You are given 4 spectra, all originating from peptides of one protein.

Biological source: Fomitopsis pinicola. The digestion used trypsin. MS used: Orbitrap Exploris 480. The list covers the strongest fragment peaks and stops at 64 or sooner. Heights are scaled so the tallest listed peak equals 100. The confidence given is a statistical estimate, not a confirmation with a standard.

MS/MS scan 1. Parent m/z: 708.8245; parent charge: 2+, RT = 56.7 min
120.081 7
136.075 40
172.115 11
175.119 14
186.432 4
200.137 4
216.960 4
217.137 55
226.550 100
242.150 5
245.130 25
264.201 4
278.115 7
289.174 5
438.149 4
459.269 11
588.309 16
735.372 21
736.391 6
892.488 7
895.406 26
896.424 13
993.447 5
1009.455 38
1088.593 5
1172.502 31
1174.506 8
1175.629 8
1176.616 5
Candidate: MLYNC(+57.02)FEANVR (0.99)
Marked peaks: 217.14 is a_2, 136.08 is immonium Y, 1009.46 is y_8, 1172.50 is y_9, 895.41 is y_7, 245.13 is b_2, 735.37 is y_6, 588.31 is y_5, 175.12 is y_1, 459.27 is y_4, 120.08 is immonium F, 278.12 is internal YN

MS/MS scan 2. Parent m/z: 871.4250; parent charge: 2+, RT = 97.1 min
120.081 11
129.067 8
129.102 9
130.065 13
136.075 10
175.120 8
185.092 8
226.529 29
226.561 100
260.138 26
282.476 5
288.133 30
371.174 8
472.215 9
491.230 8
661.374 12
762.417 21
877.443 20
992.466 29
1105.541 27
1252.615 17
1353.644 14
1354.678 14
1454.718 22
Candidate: TWTTFIDDTPELFR (0.99)
Marked peaks: 288.13 is b_2, 992.47 is y_8, 1105.54 is y_9, 260.14 is a_2, 1454.72 is y_12, 762.42 is y_6, 877.44 is y_7, 1252.62 is y_10, 1353.64 is y_11, 661.37 is y_5, 120.08 is immonium F, 472.22 is b_4-H2O, 371.17 is b_3-H2O, 175.12 is y_1

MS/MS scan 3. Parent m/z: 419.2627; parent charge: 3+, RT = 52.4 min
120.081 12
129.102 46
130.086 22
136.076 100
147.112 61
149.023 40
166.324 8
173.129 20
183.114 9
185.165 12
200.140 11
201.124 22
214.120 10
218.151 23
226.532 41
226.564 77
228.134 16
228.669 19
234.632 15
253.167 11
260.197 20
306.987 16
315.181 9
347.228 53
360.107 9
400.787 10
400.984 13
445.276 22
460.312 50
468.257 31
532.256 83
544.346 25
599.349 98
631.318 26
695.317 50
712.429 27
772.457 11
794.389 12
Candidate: LRTIDIVNIAK (0.99)
Marked peaks: 599.35 is b_5, 147.11 is y_1, 129.10 is y_1-H2O, 712.43 is b_6, 544.35 is y_5, 218.15 is y_2, 201.12 is y_2-NH3, 445.28 is y_4, 130.09 is y_1-NH3, 200.14 is y_2-H2O, 253.17 is b_2-NH3, 772.46 is y_7
Probably mixed in: M(+15.99)RLDYVLSLK, 3+, precursor 418.57. Ions: 260.20 is y_2, 347.23 is y_3, 460.31 is y_4, 532.26 is b_4, 695.32 is b_5, 794.39 is b_6

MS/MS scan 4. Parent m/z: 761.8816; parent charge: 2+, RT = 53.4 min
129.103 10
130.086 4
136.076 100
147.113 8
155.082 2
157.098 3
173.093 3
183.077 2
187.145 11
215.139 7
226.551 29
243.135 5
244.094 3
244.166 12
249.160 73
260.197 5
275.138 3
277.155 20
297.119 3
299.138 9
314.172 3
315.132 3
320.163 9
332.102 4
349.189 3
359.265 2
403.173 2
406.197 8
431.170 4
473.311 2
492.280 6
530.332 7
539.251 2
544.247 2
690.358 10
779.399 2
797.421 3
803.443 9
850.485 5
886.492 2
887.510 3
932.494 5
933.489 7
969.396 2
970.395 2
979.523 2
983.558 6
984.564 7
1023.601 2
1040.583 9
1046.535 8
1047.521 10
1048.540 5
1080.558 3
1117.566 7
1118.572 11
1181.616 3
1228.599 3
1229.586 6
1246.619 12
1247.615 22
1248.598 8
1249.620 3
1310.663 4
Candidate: YIEANELC(+57.02)GNVIK (0.99)
Marked peaks: 136.08 is immonium Y, 249.16 is a_2, 277.16 is b_2, 1246.62 is y_11, 129.10 is y_1-H2O, 690.36 is y_6, 803.44 is y_7, 406.20 is b_3, 1046.54 is y_9, 147.11 is y_1, 530.33 is y_5, 215.14 is internal IE-CO, 1117.57 is y_10, 1229.59 is y_11-NH3, 260.20 is y_2, 932.49 is y_8, 243.14 is internal IE, 431.17 is internal C(+57.02)GNV, 332.10 is internal C(+57.02)GN, 130.09 is y_1-NH3, 297.12 is internal EAN-H2O, 244.09 is internal NE, 315.13 is internal EAN, 314.17 is internal IEA, 1228.60 is y_11-H2O, 473.31 is y_4, 359.27 is y_3

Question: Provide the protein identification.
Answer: Pyruvate carboxylase (FOMPIDRAFT_1023509, S8FHS0, Fomitopsis schrenkii).

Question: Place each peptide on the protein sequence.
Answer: TWTTFIDDTPELFR (487-500), LRTIDIVNIAK (605-615), MLYNCFEANVR (866-876), YIEANELCGNVIK (915-927).

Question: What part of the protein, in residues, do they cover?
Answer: Covered residues: 49/1200 (4%).